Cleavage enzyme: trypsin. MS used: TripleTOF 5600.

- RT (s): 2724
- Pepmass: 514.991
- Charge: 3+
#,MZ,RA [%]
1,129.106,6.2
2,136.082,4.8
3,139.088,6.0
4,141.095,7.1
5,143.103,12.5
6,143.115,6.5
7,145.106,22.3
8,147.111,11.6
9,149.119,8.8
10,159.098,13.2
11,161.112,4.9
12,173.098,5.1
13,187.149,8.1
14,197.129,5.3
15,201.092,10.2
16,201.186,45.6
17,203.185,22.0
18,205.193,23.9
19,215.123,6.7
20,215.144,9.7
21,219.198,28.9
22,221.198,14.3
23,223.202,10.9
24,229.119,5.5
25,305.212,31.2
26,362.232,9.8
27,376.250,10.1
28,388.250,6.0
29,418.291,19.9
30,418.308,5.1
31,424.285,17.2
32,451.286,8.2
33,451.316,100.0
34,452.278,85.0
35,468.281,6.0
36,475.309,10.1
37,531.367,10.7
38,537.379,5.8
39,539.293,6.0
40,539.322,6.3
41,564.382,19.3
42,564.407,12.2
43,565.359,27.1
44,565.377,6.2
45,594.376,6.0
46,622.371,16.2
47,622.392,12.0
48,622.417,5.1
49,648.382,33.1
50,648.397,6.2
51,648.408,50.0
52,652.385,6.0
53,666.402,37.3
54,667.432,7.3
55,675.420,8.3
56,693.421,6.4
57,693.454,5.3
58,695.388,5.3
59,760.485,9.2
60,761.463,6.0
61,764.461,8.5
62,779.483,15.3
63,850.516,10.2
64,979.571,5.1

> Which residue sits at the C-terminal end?
Residue: lysine (K).

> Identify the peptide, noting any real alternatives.
(itraq8)-FITLAELK(itraq8), probability 0.99

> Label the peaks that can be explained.
  451.316 y1
  564.407 y2
  693.454 y3
  452.278 b1
  565.359 b2
  666.402 b3
  779.483 b4
  850.516 b5
  979.571 b6
  675.420 y3-H2O
  648.397 b3-H2O
  424.285 a1
  537.379 a2
  305.212 intact tag

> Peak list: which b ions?
b1, b2, b3, b4, b5 and b6.